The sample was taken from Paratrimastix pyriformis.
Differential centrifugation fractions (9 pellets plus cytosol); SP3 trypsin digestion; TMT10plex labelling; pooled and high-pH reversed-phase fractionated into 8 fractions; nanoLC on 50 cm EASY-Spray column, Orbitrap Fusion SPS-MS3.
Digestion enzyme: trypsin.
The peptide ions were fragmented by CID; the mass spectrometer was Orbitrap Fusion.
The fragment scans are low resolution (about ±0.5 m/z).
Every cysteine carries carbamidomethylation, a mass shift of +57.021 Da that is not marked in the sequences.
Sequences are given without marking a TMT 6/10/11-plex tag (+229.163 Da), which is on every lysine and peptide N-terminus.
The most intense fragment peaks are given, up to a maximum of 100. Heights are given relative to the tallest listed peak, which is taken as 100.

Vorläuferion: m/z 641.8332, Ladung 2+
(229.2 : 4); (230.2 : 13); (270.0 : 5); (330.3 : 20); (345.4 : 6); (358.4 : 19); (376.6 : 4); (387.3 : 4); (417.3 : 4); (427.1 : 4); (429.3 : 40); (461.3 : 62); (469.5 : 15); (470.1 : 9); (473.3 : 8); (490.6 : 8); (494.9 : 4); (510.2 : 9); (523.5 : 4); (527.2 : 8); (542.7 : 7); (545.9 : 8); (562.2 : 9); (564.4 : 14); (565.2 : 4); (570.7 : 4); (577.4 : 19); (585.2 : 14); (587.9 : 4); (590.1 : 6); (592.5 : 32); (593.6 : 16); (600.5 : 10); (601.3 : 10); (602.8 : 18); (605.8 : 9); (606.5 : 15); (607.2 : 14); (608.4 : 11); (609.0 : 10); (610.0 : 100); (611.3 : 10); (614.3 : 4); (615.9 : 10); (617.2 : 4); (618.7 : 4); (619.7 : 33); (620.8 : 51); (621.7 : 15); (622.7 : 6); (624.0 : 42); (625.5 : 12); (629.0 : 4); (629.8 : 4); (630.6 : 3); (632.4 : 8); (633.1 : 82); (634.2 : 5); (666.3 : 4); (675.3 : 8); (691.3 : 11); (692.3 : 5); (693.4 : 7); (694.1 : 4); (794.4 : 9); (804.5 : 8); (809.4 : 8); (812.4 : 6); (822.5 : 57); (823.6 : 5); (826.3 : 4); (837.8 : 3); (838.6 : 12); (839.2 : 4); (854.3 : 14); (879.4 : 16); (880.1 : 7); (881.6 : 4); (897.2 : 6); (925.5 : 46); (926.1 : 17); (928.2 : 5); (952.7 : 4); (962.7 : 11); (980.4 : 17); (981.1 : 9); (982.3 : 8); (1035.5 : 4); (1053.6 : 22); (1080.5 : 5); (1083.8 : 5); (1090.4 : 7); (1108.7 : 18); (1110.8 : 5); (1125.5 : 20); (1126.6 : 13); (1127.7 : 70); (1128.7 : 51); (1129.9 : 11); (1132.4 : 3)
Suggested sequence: QAYTEGTQR, probability 99%
PTMs: only the fixed ones
Theoretical neutral mass: 1281.6516 Da
Precursor error: +0.2 ppm
Intensity explained: 36%
Source protein: Pre-mRNA-processing factor 6 (PAPYR_10087, A0ABQ8U9I2)
Location: 404-412
Residues whose order the peaks leave open: none
Identified fragments: 633.1 = p-H2O++ | 461.3 = y4 | 822.5 = b5 | 925.5 = y8 | 429.3 = b2 | 592.5 = b3 | 330.3 = a1 | 358.4 = b1 | 1108.7 = b8 | 980.4 = b7 | 879.4 = b6 | 593.6 = b3 13C | 854.3 = y7 | 564.4 = a3 | 962.7 = b7-H2O | 691.3 = y6 | 675.3 = b4-H2O | 804.5 = b5-H2O | 693.4 = b4 | 823.6 = b5 13C | 692.3 = y6 13C | 387.3 = y3-NH3